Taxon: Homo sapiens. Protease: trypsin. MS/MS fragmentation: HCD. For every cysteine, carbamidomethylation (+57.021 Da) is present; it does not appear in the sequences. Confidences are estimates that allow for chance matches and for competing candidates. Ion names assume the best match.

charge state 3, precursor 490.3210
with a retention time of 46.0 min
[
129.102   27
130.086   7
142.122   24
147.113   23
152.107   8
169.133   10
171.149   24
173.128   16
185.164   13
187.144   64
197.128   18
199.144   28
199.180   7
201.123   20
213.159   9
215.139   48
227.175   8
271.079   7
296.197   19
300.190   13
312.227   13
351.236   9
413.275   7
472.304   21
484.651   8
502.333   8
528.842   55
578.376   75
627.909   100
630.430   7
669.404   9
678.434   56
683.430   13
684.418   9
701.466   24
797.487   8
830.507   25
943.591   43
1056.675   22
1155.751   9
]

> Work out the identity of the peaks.
129.102 y1-H2O | 130.086 y1-NH3 | 147.113 y1 | 171.149 internal-VV-CO | 173.128 internal-TV-CO | 185.164 internal-VI-CO | 187.144 a2 | 197.128 b2-H2O | 199.144 internal-VV | 199.180 internal-IL-CO | 201.123 internal-TV | 213.159 internal-VI | 215.139 b2 | 227.175 internal-IL | 296.197 b3-H2O | 300.190 internal-TVV | 312.227 internal-VVI | 351.236 y6++ | 413.275 b4 | 472.304 y8++ | 502.333 y4 | 528.842 y9++ | 578.376 y10++ | 627.909 y11++ | 630.430 y5 | 678.434 y12++ | 701.466 y6 | 830.507 y7 | 943.591 y8 | 1056.675 y9 | 1155.751 y10

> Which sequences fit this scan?
LTVVILEAKNLKK
Estimated probability: 99%

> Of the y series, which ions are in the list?
y1, y4, y5, y6, y7, y8, y9, y10, y11 and y12.